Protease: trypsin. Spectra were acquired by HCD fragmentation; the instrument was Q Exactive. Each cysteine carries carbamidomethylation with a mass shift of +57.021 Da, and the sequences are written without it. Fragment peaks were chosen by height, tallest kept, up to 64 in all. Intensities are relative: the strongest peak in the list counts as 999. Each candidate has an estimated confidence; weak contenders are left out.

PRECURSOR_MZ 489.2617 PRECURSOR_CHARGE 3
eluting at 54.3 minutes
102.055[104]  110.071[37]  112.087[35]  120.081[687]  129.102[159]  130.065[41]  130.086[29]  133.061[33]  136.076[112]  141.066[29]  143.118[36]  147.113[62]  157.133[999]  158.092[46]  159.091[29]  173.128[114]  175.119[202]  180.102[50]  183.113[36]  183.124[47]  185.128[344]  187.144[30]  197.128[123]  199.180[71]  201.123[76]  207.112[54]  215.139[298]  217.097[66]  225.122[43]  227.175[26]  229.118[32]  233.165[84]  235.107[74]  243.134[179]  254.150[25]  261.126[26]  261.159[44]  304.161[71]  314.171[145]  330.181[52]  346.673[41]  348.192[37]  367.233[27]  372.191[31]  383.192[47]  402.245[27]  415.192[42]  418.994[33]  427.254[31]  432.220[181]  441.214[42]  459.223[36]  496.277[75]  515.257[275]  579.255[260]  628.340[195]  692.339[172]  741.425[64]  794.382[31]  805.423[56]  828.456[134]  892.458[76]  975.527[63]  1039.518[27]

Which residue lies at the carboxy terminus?
Residue: arginine (R).

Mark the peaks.
175.12 is y1; 304.16 is y2; 432.22 is y3; 579.26 is y4; 692.34 is y5; 346.67 is y5²⁺; 805.42 is y6; 892.46 is y7; 1039.52 is y8; 185.13 is b2; 314.17 is b3; 427.25 is b4; 158.09 is y1-NH3; 415.19 is y3-NH3; 515.26 is y4-CH4SO; 628.34 is y5-CH4SO; 741.43 is y6-CH4SO; 828.46 is y7-CH4SO; 975.53 is y8-CH4SO; 157.13 is a2; 173.13 is int. SL-CO; 183.11 is int. SL-H2O; 199.18 is int. LL-CO; 201.12 is int. SL; 207.11 is int. FS-CO; 215.14 is int. IE-CO; 217.10 is int. FS-H2O; 225.12 is int. IE-H2O; 227.18 is int. LL; 233.17 is int. LF-CO; 235.11 is int. FS; 243.13 is int. IE; 261.13 is int. LM[+15.9949]; 261.16 is int. LF; 330.18 is int. LFS-H2O; 348.19 is int. LFS; 102.06 is imm. E; 112.09 is imm. R-NH3; 120.08 is imm. F

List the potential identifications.
- AIELFSLLM[+15.9949]QER - very strong, 99%

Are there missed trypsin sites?
The peptide contains none.

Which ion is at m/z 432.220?
The signal at m/z 432.220 corresponds to y3, namely the last 3 residues (QER), charge 1+.